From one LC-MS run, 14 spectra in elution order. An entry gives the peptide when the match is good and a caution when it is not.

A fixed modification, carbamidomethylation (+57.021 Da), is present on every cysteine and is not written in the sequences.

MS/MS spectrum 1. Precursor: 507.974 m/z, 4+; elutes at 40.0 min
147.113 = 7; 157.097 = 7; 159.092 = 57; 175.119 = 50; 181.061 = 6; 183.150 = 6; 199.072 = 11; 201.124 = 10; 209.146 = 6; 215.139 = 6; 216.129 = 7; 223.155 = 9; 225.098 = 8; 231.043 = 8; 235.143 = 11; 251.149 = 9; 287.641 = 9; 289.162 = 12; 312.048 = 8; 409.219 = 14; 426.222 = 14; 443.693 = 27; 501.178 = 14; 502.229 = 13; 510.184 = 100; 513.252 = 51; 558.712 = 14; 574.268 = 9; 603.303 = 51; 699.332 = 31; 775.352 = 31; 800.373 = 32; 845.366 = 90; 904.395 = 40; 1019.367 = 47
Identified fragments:
175.12,y1
289.16,y2
426.22,y3
513.25,y4
699.33,y5
800.37,y6
251.15,b2
574.27,b5
287.64,b5 2+
1019.37,b8
510.18,b8 2+
558.71,b9 2+
501.18,b8-H2O 2+
223.16,a2
215.14,internal LT
225.10,internal SH
159.09,immonium W
ID: HIAHDY(ph)SDPLTWSHNR
Assignment confidence: 98%
Intensity explained: 57%
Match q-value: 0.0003
Order not shown by the fragments: H1-I2, A3-D5, Y6-D8

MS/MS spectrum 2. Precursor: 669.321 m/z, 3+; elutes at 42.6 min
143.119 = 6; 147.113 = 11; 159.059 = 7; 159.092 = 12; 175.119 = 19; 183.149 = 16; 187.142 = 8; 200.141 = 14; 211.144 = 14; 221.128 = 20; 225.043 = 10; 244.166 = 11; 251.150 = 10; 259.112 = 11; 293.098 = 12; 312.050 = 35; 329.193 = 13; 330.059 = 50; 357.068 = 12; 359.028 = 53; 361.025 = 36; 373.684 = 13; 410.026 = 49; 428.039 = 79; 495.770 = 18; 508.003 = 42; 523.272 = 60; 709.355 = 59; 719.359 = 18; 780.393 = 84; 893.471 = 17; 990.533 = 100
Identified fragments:
175.12,y1
329.19,y3
523.27,y5
709.36,y6
780.39,y7
893.47,y8
990.53,y9
495.77,y9 2+
719.36,b7-H3PO4
183.15,internal PL-CO
211.14,internal PL
251.15,internal HL
159.09,immonium W
ID: ST(ph)PSHLNAQPLAWGHGPR
Assignment confidence: 50%
Could also be: S(ph)TPSHLNAQPLAWGHGPR - 20%; STPS(ph)HLNAQPLAWGHGPR - 15%
The peaks do not settle the modification site.

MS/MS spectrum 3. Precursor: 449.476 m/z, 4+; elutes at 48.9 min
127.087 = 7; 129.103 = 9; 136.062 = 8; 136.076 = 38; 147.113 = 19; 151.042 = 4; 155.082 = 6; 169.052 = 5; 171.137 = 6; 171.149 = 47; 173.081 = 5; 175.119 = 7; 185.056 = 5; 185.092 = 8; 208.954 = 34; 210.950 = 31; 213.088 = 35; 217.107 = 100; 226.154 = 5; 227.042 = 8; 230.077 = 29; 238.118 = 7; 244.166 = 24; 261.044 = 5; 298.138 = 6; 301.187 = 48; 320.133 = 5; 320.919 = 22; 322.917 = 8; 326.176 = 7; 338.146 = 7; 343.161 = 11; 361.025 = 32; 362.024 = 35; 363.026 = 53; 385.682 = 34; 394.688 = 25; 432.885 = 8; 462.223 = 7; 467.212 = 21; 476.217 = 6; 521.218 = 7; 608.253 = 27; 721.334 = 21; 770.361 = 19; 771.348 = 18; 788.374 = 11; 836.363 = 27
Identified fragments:
147.11,y1
244.17,y2
301.19,y3
338.15,b3
788.37,b7
394.69,b7 2+
476.22,b8 2+
129.10,y1-H2O
226.15,y2-H2O
320.13,b3-H2O
770.36,b7-H2O
385.68,b7-H2O 2+
467.21,b8-H2O 2+
136.08,immonium Y
ID: EAHALEHYLPDAFGPK
Assignment confidence: 90%
Intensity explained: 30%
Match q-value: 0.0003
Order not shown by the fragments: E1-H3, A4-H7, L9-F13

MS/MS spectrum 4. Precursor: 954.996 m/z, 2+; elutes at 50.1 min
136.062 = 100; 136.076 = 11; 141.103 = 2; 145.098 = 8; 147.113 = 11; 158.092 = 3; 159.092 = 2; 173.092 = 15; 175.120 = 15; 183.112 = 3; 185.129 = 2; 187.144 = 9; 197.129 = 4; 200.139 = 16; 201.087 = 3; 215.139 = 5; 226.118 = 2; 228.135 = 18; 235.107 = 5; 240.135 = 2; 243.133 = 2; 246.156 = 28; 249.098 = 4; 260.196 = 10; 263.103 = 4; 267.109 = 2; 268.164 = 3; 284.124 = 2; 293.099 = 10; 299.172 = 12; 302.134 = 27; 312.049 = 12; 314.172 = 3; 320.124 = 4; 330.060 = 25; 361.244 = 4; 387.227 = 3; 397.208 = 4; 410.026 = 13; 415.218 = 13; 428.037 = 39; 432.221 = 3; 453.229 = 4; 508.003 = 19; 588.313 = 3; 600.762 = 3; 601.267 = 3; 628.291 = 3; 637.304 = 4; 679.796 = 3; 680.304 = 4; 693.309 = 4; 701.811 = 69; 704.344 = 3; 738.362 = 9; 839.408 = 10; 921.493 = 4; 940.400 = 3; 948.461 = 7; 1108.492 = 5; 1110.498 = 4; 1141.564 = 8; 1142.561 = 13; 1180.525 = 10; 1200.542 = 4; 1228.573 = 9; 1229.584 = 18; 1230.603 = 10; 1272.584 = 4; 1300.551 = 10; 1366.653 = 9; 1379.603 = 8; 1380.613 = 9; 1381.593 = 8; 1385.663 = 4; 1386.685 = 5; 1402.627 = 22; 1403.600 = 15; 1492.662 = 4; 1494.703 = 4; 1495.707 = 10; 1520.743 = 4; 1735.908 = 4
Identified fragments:
147.11,y1
260.20,y2
361.24,y3
263.10,b2
320.12,b3
704.34,b6
1272.58,b11
1385.66,b12
628.29,b11-NH3 2+
235.11,a2
136.08,immonium Y
ID: DFGIDRPQQNTLYTLK
Assignment confidence: 90%
Intensity explained: 8%
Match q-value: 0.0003
Order not shown by the fragments: D1-F2, I4-R6, P7-T11

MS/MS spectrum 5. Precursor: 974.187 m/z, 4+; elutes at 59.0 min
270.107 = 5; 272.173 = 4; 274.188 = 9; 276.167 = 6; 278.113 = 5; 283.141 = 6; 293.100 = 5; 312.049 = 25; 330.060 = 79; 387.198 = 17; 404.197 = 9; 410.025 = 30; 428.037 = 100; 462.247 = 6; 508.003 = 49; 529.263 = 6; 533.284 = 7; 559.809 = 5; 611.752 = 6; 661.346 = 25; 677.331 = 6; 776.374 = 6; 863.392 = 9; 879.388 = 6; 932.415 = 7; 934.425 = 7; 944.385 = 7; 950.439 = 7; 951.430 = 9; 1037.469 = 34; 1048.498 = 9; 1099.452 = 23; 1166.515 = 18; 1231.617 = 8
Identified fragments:
276.17,y2
462.25,y3
533.28,y4
661.35,y5
776.37,y6
863.39,y7
950.44,y8
1037.47,y9
1166.52,y10
529.26,b5
932.42,y8-H2O
270.11,b3-H2O
278.11,internal GYG
ID: GETQINDMLTGYGQWEYNVQANNTESSSDQAWTR
Assignment confidence: 90%
Intensity explained: 25%
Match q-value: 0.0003
Order not shown by the fragments: G1-I5, N6-T24, T33-R34

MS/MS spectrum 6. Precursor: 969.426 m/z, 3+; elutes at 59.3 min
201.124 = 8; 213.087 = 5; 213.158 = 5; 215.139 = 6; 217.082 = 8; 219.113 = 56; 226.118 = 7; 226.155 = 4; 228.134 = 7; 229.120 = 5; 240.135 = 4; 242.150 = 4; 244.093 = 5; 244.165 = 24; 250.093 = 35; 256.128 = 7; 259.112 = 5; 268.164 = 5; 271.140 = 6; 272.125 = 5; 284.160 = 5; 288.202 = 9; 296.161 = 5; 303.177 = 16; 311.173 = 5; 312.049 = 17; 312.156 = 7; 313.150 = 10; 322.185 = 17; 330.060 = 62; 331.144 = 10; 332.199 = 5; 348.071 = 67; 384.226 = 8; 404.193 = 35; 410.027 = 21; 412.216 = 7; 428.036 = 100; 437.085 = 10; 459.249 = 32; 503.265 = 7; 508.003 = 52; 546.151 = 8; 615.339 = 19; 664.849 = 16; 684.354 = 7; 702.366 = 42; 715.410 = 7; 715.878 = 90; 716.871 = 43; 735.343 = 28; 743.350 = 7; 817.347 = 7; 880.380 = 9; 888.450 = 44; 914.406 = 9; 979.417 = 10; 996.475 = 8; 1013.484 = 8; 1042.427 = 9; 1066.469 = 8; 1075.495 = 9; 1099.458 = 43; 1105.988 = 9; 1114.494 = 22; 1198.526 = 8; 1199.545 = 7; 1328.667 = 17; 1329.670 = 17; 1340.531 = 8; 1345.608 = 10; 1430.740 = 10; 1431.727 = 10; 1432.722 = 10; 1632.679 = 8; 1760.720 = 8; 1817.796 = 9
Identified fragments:
244.17,y2
404.19,y3
503.27,y4
1042.43,y8
1099.46,y9
1198.53,y10
1345.61,y11
331.14,b3
743.35,b7
914.41,b9
1013.48,b10
1199.55,b11
226.16,y2-H2O
996.48,b10-NH3
ID: MAQLNGQNGVWTCTFVGYCSEVCPK
Assignment confidence: 90%
Intensity explained: 14%
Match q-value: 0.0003
Order not shown by the fragments: M1-Q3, L4-Q7, N8-G9, T12-T14, Y18-E21, P24-K25

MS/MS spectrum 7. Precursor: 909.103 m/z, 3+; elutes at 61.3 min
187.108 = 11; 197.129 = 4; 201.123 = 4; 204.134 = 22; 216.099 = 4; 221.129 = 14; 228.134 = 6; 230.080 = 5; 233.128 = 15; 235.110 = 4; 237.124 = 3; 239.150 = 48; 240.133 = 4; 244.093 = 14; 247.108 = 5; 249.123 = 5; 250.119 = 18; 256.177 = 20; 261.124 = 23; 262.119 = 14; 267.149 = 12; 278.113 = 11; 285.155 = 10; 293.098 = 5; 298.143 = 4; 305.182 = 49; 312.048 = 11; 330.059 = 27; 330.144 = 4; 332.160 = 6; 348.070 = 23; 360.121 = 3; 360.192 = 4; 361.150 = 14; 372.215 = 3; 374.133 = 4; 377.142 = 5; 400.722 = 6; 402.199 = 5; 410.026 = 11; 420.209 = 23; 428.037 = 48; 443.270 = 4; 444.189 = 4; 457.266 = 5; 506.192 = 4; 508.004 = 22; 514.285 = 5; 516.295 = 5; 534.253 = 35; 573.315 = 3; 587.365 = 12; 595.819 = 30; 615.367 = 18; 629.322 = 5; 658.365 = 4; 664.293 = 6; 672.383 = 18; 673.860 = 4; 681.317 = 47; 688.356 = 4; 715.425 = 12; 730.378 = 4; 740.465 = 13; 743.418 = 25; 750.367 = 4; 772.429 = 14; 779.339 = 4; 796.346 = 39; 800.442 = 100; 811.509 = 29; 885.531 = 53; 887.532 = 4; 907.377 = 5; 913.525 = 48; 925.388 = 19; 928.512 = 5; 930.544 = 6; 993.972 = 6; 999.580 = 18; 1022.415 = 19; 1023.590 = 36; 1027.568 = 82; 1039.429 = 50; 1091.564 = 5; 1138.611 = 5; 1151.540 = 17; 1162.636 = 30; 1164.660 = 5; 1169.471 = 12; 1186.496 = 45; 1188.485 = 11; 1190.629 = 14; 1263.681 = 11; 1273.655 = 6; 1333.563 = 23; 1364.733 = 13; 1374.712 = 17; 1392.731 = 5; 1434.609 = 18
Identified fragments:
204.13,y2
305.18,y3
420.21,y4
534.25,y5
681.32,y6
796.35,y7
925.39,y8
1039.43,y9
1186.50,y10
1333.56,y11
1434.61,y12
256.18,b2
516.30,b4
615.37,b5
672.38,b6
743.42,b7
372.22,b7 2+
800.44,b8
400.72,b8 2+
913.53,b9
457.27,b9 2+
1027.57,b10
514.29,b10 2+
1190.63,b11
595.82,b11 2+
1392.73,b13
187.11,y2-NH3
402.20,y4-H2O
664.29,y6-NH3
332.16,y6-H2O 2+
907.38,y8-H2O
1022.42,y9-NH3
1169.47,y10-NH3
239.15,b2-NH3
1273.66,b12-H2O
1374.71,b13-H2O
688.36,b13-NH3 2+
587.37,a5
715.43,a7
885.53,a9
1162.64,a11
1364.73,a13
216.10,internal NE-CO
221.13,internal TF-CO
228.13,internal IN
233.13,internal PY-CO
244.09,internal NE
249.12,internal TF
250.12,internal NY-CO
261.12,internal PY
262.12,internal FN
278.11,internal NY
285.16,internal GIN
360.19,internal PYV
ID: VRPYVGAGINYTTFFNEDFNDTGK
Assignment confidence: 99%
Intensity explained: 72%
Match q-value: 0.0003
Order not shown by the fragments: V1-R2, P3-Y4, G23-K24

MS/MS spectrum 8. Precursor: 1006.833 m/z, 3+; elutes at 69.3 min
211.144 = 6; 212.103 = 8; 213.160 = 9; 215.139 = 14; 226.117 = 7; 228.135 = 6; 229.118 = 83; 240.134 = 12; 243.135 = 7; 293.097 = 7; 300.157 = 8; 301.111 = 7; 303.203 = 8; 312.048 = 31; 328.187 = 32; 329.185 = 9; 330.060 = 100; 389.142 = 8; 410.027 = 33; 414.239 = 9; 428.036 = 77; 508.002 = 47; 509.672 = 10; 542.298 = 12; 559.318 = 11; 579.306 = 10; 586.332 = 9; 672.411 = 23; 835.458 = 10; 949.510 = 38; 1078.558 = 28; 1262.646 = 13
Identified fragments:
303.20,y3
559.32,y5
672.41,y6
835.46,y7
949.51,y8
1078.56,y9
229.12,b2
328.19,b3
414.24,y4-NH3
542.30,y5-NH3
300.16,internal DAI
ID: DLVIFNSNDNPVAQNDAIENYIQQGVK
Assignment confidence: 90%
Intensity explained: 38%
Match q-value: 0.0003
Order not shown by the fragments: D1-L2, I4-I18, G25-K27

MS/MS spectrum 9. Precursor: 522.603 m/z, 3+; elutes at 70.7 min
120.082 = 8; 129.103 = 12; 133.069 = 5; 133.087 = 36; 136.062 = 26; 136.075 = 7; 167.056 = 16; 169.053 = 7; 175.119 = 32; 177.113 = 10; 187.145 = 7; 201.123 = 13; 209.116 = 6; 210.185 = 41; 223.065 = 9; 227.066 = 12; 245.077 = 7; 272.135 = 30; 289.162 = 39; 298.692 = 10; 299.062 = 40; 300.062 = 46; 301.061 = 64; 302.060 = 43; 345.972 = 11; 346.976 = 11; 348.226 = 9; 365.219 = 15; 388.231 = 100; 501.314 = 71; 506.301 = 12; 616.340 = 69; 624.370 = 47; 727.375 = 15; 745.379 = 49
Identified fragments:
175.12,y1
289.16,y2
388.23,y3
501.31,y4
616.34,y5
745.38,y6
272.14,y2-NH3
727.38,y6-H2O
624.37,b6-H3PO4
227.07,internal ED-H2O
245.08,internal ED
ID: AKLES(ph)LVEDLVNR
Assignment confidence: 99%
Intensity explained: 50%
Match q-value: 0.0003
Order not shown by the fragments: A1-V7

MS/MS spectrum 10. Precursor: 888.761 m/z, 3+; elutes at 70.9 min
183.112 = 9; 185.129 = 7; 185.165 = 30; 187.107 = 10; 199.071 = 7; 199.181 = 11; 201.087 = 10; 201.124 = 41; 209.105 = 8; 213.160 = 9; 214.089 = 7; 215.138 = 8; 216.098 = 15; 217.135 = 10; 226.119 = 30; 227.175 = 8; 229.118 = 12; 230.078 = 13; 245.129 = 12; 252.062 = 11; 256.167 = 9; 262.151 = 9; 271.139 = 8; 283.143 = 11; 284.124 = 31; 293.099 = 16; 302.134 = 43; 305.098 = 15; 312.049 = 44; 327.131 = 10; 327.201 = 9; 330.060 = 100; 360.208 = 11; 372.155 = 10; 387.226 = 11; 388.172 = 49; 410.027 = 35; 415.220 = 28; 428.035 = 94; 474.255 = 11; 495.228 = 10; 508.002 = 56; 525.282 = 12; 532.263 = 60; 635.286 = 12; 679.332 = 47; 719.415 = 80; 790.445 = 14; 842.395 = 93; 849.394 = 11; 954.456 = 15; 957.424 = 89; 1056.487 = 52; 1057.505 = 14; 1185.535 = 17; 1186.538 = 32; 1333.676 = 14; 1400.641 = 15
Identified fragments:
532.26,y4
679.33,y5
842.40,y6
957.42,y7
1056.49,y8
1185.54,y9
187.11,b2
302.13,b3
415.22,b4
284.12,b3-H2O
1333.68,b13-H2O
387.23,a4
ID: VSDLIEAAHQSLSQEVDYFGNWR
Assignment confidence: 90%
Intensity explained: 34%
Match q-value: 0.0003
Order not shown by the fragments: V1-S2, I5-Q14, G20-R23

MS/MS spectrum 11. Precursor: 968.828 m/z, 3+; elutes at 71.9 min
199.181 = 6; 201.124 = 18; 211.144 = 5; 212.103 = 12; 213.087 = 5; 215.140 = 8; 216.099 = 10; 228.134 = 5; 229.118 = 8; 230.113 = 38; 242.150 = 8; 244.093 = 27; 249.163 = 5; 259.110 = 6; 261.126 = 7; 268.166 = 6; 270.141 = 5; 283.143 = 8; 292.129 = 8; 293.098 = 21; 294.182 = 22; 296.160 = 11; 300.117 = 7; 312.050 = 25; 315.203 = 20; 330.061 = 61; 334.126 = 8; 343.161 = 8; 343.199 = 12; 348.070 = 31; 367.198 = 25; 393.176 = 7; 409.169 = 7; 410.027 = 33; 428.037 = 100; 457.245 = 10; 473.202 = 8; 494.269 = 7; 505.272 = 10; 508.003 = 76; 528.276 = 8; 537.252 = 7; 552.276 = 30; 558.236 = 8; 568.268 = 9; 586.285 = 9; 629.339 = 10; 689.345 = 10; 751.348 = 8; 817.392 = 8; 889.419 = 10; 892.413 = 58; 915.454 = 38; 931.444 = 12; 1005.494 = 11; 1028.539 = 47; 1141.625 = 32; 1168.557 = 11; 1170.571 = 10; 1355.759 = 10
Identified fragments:
294.18,y2
457.25,y3
528.28,y4
629.34,y5
915.45,y8
1028.54,y9
1141.63,y10
1355.76,y12
230.11,b3
343.20,b4
586.29,b6
212.10,b3-H2O
568.27,b6-H2O
931.44,b9-H2O
315.20,a4
242.15,internal AGI
343.16,internal QDV
393.18,internal TYQ
473.20,internal QTDQ
ID: TAGIQDVTYQTDQQTLILNTATAYFK
Assignment confidence: 90%
Intensity explained: 30%
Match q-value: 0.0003
Order not shown by the fragments: T1-G3, Q5-D6, V7-Q14, T15-L16, N19-A21, F25-K26

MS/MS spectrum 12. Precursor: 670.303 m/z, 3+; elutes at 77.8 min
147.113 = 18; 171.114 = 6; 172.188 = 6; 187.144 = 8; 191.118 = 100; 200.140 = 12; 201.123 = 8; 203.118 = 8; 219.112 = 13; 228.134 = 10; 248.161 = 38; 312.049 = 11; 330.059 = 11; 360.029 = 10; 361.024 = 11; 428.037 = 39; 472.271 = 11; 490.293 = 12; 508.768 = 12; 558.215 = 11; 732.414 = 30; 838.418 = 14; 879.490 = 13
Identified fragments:
147.11,y1
248.16,y2
490.29,y4
732.41,y6
879.49,y7
508.77,y8 2+
219.11,b2
472.27,y4-H2O
191.12,a2
ID: AFTS(ph)EEFTHFLEELTK
Assignment confidence: 50%
Could also be: AFT(ph)SEEFTHFLEELTK - 25%; AFTSEEFT(ph)HFLEELTK - 10%
The peaks do not settle the modification site.

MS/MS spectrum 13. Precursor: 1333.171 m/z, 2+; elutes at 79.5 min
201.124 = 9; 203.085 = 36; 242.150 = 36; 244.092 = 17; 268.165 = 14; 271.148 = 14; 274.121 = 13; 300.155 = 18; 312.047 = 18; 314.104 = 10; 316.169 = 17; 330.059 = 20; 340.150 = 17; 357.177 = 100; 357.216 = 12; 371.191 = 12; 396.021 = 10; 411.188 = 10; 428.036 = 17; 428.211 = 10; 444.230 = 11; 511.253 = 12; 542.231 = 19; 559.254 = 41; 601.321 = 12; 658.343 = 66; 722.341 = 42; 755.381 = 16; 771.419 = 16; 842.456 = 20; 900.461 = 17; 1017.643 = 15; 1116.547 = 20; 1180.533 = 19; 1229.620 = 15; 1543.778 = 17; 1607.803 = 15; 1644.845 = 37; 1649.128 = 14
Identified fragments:
722.34,y6
1180.53,y10
1607.80,y15
203.09,b2
316.17,b3
444.23,b4
559.25,b5
601.32,y5-CH4SO
658.34,y6-CH4SO
900.46,y8-CH4SO
1116.55,y10-CH4SO
1229.62,y11-CH4SO
1543.78,y15-CH4SO
542.23,b5-NH3
300.16,internal DIA
357.18,internal LQD
428.21,internal QDIA
ID: AMLQDIATLTGGTVISEEIGM(ox)ELEK
Assignment confidence: 90%
Intensity explained: 57%
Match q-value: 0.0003
Order not shown by the fragments: A1-M2, I6-T10, G11-I15, S16-I19, G20-K25

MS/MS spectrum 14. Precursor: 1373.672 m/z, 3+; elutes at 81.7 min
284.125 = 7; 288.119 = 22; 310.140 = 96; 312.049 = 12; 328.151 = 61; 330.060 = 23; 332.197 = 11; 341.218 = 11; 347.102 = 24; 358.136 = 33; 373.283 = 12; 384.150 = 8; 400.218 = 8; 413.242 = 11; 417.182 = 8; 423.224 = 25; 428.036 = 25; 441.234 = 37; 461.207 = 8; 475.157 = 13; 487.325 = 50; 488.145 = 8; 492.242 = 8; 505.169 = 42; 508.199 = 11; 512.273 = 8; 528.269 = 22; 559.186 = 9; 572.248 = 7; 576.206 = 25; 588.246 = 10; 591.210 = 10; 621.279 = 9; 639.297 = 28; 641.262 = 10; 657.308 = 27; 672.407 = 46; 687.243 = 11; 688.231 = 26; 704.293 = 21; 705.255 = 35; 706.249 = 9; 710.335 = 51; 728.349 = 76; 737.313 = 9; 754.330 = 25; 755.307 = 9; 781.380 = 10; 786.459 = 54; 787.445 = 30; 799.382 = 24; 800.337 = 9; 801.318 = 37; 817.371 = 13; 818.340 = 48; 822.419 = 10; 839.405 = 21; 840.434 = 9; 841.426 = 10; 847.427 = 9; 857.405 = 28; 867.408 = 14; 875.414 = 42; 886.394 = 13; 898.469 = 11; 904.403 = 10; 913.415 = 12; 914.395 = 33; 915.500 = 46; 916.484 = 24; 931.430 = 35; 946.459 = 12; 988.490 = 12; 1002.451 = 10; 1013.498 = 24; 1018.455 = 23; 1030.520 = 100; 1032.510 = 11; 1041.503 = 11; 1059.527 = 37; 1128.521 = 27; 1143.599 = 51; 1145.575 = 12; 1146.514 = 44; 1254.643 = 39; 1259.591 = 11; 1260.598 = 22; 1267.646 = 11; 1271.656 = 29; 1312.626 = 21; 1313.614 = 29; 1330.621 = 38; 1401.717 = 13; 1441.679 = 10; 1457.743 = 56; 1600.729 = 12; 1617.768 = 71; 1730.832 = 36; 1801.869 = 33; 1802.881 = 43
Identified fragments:
373.28,y3
487.33,y4
672.41,y6
786.46,y7
915.50,y8
1030.52,y9
1143.60,y10
1271.66,y11
1457.74,y13
1617.77,y14
1730.83,y15
1801.87,y16
358.14,b3
505.17,b4
576.21,b5
705.26,b6
818.34,b7
931.43,b8
1018.46,b9
1146.51,b11
1259.59,b12
1330.62,b13
898.47,y8-NH3
1013.50,y9-NH3
1254.64,y11-NH3
1600.73,y14-NH3
857.41,y15-NH3 2+
488.15,b4-NH3
559.19,b5-NH3
687.24,b6-H2O
688.23,b6-NH3
800.34,b7-H2O
801.32,b7-NH3
913.42,b8-H2O
914.40,b8-NH3
1128.52,b11-H2O
1312.63,b13-H2O
1313.61,b13-NH3
288.12,internal SEA
310.14,internal PET-H2O
328.15,internal PET
332.20,internal AFI
341.22,internal NLI
347.10,internal CGE
441.23,internal PETL
461.21,internal M(ox)AEL
528.27,internal PETLS
657.31,internal PETLSE
1802.88,y16 M+1
ID: NDQM(ox)AELLSGALAPETLSEAFIAICGEQLDENGQNLIK
Assignment confidence: 99%
Intensity explained: 66%
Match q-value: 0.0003
Order not shown by the fragments: N1-Q3, G10-A11, P14-I22, G26-E27, G33-Q34, L36-K38

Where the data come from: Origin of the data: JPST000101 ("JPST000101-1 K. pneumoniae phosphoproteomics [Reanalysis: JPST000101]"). Source species: Klebsiella pneumoniae. Recorded for this sample: extract: phosphopeptide enrichment. The proteins had been digested by trypsin. Acquisition was done on TripleTOF 5600.